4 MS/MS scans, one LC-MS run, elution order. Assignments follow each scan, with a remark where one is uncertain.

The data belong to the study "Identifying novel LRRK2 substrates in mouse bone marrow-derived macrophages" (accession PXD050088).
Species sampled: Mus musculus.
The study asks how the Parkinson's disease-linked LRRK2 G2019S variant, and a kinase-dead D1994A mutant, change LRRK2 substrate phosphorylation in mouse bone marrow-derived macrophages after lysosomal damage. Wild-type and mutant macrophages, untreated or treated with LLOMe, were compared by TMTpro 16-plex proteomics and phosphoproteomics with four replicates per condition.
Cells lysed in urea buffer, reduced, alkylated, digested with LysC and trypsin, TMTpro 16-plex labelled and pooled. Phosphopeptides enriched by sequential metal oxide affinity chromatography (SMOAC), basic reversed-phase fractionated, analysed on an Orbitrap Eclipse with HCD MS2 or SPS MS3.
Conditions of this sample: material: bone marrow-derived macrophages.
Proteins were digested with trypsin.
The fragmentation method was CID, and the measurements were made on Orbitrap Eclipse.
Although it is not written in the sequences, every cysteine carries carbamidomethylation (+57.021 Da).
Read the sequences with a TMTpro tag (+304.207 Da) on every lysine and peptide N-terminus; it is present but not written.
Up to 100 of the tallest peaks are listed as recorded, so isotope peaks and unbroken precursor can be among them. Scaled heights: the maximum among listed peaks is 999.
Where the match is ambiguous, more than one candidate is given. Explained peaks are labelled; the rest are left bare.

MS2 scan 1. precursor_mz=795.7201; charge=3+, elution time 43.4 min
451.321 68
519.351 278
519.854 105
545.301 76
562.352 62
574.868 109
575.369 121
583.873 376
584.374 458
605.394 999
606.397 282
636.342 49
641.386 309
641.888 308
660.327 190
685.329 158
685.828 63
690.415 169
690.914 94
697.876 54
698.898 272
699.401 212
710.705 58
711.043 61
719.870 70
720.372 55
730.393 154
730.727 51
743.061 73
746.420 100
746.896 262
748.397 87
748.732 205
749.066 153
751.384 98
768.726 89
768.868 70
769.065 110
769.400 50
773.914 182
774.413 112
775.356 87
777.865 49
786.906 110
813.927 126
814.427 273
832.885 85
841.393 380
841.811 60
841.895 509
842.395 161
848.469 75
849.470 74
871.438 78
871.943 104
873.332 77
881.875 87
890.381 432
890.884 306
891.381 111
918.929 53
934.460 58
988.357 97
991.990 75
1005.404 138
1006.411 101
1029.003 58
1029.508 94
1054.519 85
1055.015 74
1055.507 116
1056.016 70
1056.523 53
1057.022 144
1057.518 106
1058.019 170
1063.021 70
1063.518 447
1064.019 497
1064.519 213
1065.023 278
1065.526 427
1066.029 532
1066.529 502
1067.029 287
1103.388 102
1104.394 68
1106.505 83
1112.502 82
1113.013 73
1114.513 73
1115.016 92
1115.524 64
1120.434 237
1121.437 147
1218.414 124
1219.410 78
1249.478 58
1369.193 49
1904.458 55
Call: no peptide assigned

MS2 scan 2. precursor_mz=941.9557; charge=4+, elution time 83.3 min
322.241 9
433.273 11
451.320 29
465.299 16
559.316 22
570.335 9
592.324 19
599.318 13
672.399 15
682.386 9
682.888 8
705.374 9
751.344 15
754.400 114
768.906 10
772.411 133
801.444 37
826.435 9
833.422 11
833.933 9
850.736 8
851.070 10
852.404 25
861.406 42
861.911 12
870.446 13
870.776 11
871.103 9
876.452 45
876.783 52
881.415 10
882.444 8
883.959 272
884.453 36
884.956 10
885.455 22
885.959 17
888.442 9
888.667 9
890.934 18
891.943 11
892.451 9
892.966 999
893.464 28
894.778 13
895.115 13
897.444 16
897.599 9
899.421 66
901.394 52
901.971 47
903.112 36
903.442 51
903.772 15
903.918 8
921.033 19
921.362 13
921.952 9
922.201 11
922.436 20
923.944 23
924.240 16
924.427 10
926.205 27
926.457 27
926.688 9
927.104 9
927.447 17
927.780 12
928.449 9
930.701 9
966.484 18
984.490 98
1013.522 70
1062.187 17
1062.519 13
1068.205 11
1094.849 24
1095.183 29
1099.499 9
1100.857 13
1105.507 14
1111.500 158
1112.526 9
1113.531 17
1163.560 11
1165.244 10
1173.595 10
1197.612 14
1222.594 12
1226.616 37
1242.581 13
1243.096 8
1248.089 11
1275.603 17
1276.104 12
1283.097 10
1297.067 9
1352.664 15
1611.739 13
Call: not identified

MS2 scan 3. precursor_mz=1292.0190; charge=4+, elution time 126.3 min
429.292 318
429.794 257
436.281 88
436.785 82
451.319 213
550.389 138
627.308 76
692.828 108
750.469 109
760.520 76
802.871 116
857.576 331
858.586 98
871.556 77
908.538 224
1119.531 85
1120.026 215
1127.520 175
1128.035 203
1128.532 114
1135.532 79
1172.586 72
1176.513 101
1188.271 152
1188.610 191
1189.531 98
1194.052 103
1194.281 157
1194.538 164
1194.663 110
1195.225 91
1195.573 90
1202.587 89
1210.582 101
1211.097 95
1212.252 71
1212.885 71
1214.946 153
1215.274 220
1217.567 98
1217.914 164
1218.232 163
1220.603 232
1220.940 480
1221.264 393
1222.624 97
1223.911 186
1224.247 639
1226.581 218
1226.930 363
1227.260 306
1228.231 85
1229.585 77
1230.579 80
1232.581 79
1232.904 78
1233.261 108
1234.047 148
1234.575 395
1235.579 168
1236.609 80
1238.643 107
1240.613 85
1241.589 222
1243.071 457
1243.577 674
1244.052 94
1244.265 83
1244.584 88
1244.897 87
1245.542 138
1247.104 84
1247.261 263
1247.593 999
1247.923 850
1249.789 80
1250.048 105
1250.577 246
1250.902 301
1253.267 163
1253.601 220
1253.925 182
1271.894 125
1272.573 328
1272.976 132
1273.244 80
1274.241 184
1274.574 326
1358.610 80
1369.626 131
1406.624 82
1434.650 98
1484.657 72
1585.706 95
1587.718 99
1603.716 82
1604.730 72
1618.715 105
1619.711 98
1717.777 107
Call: no confident match

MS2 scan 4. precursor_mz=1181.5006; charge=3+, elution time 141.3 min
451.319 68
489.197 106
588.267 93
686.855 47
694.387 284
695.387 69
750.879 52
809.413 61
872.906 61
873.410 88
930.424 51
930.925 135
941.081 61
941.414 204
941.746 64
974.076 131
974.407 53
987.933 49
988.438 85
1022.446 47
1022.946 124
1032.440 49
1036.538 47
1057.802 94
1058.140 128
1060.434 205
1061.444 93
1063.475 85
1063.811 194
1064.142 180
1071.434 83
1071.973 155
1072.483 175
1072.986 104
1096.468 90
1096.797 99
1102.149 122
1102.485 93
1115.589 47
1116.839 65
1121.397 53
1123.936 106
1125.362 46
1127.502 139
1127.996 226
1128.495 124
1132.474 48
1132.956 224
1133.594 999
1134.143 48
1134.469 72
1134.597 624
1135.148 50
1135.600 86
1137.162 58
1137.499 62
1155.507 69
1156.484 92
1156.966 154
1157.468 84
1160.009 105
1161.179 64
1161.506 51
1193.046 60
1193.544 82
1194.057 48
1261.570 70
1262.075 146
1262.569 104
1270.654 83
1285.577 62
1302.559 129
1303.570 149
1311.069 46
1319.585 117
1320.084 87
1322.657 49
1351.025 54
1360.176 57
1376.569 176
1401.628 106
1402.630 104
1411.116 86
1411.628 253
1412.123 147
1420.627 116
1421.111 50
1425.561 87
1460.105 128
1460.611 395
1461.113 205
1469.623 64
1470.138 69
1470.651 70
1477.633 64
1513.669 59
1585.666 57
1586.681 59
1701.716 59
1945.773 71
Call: none found